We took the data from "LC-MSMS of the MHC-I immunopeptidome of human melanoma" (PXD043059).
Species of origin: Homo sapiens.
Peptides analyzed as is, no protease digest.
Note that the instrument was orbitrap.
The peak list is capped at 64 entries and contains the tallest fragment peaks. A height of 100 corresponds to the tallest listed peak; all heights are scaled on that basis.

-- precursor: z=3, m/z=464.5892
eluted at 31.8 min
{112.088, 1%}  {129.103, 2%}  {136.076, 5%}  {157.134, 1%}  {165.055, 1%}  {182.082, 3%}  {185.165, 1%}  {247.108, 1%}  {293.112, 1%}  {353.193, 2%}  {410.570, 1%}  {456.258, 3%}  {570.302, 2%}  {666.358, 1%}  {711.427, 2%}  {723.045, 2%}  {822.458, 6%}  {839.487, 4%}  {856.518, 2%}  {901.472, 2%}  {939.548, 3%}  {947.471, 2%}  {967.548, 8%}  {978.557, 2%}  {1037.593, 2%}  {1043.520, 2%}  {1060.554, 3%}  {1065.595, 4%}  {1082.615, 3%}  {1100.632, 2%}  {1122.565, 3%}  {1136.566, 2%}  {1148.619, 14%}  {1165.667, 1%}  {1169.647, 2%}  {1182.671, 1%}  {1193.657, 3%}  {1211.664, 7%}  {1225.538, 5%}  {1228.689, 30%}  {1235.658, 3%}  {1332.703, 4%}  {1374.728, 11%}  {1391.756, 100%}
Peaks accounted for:
- 182.082: y1 +Y
- 666.358: y5
- 822.458: y6 +R
- 1122.565: y10
- 1235.658: y11 +I
- 570.302: b6
- 839.487: b8 +RL
- 1082.615: b10 +RS
- 293.112: y2-NH3
- 978.557: b9-NH3
- 1065.595: b10-NH3
- 1193.657: b11-NH3
- 1391.756: precursor
- 112.088: imm(R-NH3)
- 136.076: imm(Y)
Best candidate: RIGAGDRLRSQY
Chance of being right: 0.99
PTMs: none
Precursor error: +2.0 ppm
Intensity explained: 55%
Protein match: UDP-glucose:glycoprotein glucosyltransferase 2 (UGGT2, Q9NYU1)
Species: Homo sapiens
Measured neutral mass: 1390.746 Da